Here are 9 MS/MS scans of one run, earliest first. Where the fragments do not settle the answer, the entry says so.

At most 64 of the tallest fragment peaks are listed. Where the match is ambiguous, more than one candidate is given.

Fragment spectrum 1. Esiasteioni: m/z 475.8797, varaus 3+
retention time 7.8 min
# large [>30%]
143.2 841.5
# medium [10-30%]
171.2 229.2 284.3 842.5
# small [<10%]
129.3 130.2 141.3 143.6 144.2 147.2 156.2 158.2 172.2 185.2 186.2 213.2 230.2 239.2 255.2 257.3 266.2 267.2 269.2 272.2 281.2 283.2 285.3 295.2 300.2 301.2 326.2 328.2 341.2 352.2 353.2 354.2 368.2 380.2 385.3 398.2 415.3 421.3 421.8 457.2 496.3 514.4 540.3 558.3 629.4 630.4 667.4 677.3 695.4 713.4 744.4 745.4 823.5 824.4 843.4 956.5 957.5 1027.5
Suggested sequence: GIGGNADPDDETHK (99%)
Chemical formula: C57H88N18O25
Mass error: +0.3 ppm
Bond coverage: 9 of 13
Taxon: Apis mellifera
Peptide ends: one end was not made by the enzyme
Fragment assignments:
147.2 y1+
284.3 y2+
385.3 y3+
629.4 y5+
744.4 y6+
841.5 y7+
421.3 y7++
956.5 y8+
1027.5 y9+
171.2 b2+
266.2 y2-H2O+
368.2 y3-NH3+
496.3 y4-H2O+
823.5 y7-H2O+
143.2 a2+
630.4 y5+ isotope
745.4 y6+ isotope
842.5 y7+ isotope
957.5 y8+ isotope

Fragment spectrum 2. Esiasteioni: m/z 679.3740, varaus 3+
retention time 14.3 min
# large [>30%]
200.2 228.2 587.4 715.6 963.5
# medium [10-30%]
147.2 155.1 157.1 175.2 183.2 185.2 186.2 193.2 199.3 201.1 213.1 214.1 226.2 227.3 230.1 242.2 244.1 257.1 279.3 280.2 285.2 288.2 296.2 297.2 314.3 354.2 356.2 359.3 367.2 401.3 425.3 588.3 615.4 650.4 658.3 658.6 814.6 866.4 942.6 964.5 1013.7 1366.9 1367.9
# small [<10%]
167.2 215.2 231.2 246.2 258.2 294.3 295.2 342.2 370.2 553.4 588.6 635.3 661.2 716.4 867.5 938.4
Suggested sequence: NLQQGKPQQAQVQPTTLR as its M+1 isotope (99%)
Chemical formula: C86H147N29O28
Bond coverage: 10 of 17
Taxon: Apis mellifera
Fragment assignments:
175.2 y1+
288.2 y2+
587.4 y5+
294.3 y5++
715.6 y6+
814.6 y7+
942.6 y8+
1013.7 y9+
1366.9 y12+
228.2 b2+
356.2 b3+
661.2 b12++
200.2 a2+
588.3 y5+ isotope
716.4 y6+ isotope
1367.9 y12+ isotope

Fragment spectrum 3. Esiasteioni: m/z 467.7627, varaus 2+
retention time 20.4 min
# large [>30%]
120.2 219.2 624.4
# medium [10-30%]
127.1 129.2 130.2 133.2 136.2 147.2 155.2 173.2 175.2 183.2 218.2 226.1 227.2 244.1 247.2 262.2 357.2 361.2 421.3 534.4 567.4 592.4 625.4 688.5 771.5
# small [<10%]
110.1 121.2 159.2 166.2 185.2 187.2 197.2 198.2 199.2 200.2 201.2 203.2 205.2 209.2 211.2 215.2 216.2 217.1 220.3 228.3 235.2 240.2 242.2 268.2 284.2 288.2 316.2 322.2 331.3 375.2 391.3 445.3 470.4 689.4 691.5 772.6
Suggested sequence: VFGPIVM[Oxidation]R (90%)
Chemical formula: C43H71N11O10S
Mass error: +0.3 ppm
Bond coverage: 6 of 7
Taxon: Apis mellifera
Peptide ends: one end was not made by the enzyme
Fragment assignments:
175.2 y1+
322.2 y2+
421.3 y3+
534.4 y4+
316.2 y5++
688.5 y6+
247.2 b2+
219.2 a2+
120.2 immonium F
689.4 y6+ isotope

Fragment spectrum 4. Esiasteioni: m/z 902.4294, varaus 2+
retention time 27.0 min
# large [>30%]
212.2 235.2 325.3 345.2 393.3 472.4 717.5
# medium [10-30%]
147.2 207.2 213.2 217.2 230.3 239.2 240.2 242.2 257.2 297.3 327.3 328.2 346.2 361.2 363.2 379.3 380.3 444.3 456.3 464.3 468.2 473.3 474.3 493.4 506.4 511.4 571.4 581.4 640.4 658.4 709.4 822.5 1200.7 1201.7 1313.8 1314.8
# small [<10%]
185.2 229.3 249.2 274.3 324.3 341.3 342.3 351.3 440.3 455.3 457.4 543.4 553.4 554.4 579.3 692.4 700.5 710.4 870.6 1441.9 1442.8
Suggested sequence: FSGSILQHTDNLQQTD (90%)
Chemical formula: C76H118N22O29
Mass error: +0.4 ppm
Bond coverage: 5 of 15
Peptide ends: one end was not made by the enzyme
Fragment assignments:
363.2 y3+
379.3 b4+
870.6 b8+
1200.7 b11+
1313.8 b12+
1441.9 b13+
345.2 y3-H2O+
700.5 y6-H2O+
274.3 b3-H2O+
361.2 b4-H2O+
474.3 b5-H2O+
207.2 a2+
351.3 a4+
464.3 a5+
217.2 b2-H2O+ or y2-H2O+
235.2 y2+ or b2+
1201.7 b11+ isotope
1314.8 b12+ isotope
1442.8 b13+ isotope

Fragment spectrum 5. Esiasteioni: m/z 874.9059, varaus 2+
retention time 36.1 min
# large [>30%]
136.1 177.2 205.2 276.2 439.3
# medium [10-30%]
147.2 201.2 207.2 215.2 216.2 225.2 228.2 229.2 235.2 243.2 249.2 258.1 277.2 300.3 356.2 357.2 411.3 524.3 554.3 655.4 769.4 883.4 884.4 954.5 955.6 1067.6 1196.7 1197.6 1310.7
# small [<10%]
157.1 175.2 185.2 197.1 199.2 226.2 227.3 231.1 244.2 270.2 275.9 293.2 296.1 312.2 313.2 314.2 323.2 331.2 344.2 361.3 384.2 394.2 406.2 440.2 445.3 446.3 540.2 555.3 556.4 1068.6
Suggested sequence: unassigned

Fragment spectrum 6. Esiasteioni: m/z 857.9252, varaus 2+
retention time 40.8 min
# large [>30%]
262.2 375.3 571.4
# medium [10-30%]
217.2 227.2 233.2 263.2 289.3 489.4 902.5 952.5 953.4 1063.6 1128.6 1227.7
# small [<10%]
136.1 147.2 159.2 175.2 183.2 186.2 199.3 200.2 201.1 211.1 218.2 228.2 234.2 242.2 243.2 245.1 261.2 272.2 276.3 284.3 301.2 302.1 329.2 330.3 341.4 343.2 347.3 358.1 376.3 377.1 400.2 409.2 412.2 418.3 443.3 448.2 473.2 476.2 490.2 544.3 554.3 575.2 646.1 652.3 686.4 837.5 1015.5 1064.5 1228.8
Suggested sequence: FNLLFQN[Deamidated]GQYAEAAK (98%)
Chemical formula: C79H115N19O24
Mass error: -0.2 ppm
Bond coverage: 11 of 14
Taxon: Apis mellifera
Fragment assignments:
147.2 y1+
218.2 y2+
289.3 y3+
418.3 y4+
489.4 y5+
652.3 y6+
837.5 y8+
952.5 y9+
1227.7 y11+
262.2 b2+
375.3 b3+
1063.6 b9+
272.2 y3-NH3+
400.2 y4-H2O+
245.1 b2-NH3+
358.1 b3-NH3+
347.3 a3+
136.1 immonium Y
376.3 b3+ isotope
953.4 y9+ isotope
1064.5 b9+ isotope
1228.8 y11+ isotope

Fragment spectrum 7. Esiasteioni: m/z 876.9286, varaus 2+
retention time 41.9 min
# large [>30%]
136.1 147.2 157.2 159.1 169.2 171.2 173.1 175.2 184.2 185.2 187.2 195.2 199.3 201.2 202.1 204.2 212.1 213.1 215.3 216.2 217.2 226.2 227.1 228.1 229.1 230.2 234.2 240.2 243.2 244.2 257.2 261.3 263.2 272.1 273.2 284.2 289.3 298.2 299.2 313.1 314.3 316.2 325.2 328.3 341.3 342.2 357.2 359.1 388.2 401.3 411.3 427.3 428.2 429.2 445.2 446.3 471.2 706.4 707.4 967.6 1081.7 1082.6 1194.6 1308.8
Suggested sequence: NNSELLNNFGNFVNR as its M+1 isotope (99%)
Chemical formula: C75H114N24O25
Bond coverage: 10 of 14
Taxon: Apis mellifera
Fragment assignments:
175.2 y1+
289.3 y2+
388.2 y3+
706.4 y6+
967.6 y8+
1081.7 y9+
1194.6 y10+
229.1 b2+
316.2 b3+
445.2 b4+
157.2 y1-H2O+
298.2 b3-H2O+
299.2 b3-NH3+
201.2 a2+
427.3 y7++ or b4-H2O+

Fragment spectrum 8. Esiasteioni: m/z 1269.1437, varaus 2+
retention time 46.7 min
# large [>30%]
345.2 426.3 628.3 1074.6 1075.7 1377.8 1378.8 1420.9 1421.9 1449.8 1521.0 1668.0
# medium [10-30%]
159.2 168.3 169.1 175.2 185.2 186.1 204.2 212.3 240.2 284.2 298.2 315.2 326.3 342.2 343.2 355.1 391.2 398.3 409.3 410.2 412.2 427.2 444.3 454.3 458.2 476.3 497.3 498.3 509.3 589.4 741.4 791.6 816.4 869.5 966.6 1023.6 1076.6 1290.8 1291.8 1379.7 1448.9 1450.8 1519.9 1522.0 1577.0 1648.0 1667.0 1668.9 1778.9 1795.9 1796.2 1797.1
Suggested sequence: KEDAPSLQFAASSEPGEAVIVSFR as its M+2 isotope (99%)
Chemical formula: C112H175N29O38
Bond coverage: 12 of 23
Taxon: Apis mellifera
Fragment assignments:
175.2 y1+
409.3 y3+
791.6 y7+
1074.6 y10+
1290.8 y12+
1377.8 y13+
1448.9 y14+
1519.9 y15+
1667.0 y16+
444.3 b4+
628.3 b6+
741.4 b7+
869.5 b8+
391.2 y3-H2O+
240.2 b2-H2O+
355.1 b3-H2O+
426.3 b4-H2O+
345.2 a3+

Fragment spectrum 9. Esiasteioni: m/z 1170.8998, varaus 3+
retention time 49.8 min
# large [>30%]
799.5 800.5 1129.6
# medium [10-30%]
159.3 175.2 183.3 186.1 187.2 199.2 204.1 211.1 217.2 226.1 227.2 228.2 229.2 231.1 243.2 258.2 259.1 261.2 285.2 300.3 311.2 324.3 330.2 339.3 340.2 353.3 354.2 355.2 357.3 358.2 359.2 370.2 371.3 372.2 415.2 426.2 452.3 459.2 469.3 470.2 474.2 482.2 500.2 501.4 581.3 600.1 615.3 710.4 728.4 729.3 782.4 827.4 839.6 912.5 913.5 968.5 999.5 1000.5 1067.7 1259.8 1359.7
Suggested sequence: VQEIEEVEEEEPILQEEVVMESIPEN[Deamidated]GVQR (45%); VQEIEEVEEEEPILQEEVVMESIPENGVQR as its M+1 isotope (45%)
A deamidated peptide is hard to tell from a heavier isotope of the unmodified one.
Taxon: Apis mellifera
Fragment assignments (top candidate):
175.2 y1+
459.2 y4+
913.5 y8+
1000.5 y9+
1129.6 y10+
1359.7 y12+
228.2 b2+
357.3 b3+
728.4 b6+
827.4 b7+
285.2 y2-H2O+
782.4 y7-H2O+
211.1 b2-NH3+
339.3 b3-H2O+
340.2 b3-NH3+
452.3 b4-H2O+
581.3 b5-H2O+
710.4 b6-H2O+
1067.7 b18-H2O++
799.5 a7+

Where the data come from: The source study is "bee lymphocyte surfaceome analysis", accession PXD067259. The sample was taken from Apis mellifera. The study maps the cell surface proteome (surfaceome) of honey bee hemocytes to catalogue proteins that mediate immune cell interactions. Hemocytes were shaved with trypsin to release surface peptides, which were analysed by shotgun proteomics alongside transcriptomics. Experimental condition: material: hemocytes; extract: cell-surface tryptic shaving peptides. Proteins were cut into peptides with trypsin. Fragmentation by HCD; spectra measured on Orbitrap Exploris 240. Fragment tolerance: 0.5 m/z.